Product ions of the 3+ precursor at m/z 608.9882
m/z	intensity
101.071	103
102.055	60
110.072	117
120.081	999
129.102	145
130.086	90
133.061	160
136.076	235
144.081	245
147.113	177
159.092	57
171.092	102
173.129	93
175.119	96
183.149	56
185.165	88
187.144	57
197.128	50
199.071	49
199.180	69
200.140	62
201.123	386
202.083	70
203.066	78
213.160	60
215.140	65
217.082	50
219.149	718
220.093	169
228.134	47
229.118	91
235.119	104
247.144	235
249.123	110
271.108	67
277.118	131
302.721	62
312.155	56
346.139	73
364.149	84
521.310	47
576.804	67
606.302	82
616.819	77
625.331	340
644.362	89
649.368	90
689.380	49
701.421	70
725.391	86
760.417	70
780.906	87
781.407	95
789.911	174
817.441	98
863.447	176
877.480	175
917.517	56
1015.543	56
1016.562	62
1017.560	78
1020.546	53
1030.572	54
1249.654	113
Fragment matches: 102.055 -> E immonium, 110.072 -> H immonium, 120.081 -> F immonium, 133.061 -> y1, 173.129 -> int. SL-CO, 187.144 -> int. LT-CO, 197.128 -> int. LT-H2O, 199.071 -> int. Q(deam)S-H2O, 201.123 -> int. SL, 202.083 -> y2-H2O, 203.066 -> y2-NH3, 215.140 -> int. LT, 217.082 -> int. Q(deam)S, 219.149 -> a2, 220.093 -> y2, 235.119 -> int. PH, 247.144 -> b2, 249.123 -> int. FQ(deam)-CO, 277.118 -> int. FQ(deam), 346.139 -> int. FQ(deam)S-H2O, 364.149 -> int. FQ(deam)S, 576.804 -> y10++, 606.302 -> int. PHENK, 616.819 -> y11-NH3++, 625.331 -> y11++, 644.362 -> y6, 725.391 -> y13++, 780.906 -> y14-H2O++, 781.407 -> y14-H2O++ 13C, 789.911 -> y14++, 863.447 -> y15++, 1015.543 -> y9, 1249.654 -> y11
Shortlist:
1) VFQ(deam)SLPHENKPLTLSN - 99%
Chemical formula: C82H129N21O26; Theoretical neutral mass: 1823.9418 Da; Matched intensity: 65%; Backbone bonds with an ion: 9 of 15; Protein: Cystatin-B (CSTB, P04080); Order not shown by the fragments: S4-L5, E8-K10, P11-L14

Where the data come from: The sample is from Homo sapiens. Sample details: material: saliva; clinical group: healthy; fraction: 6. Dissociation method: HCD.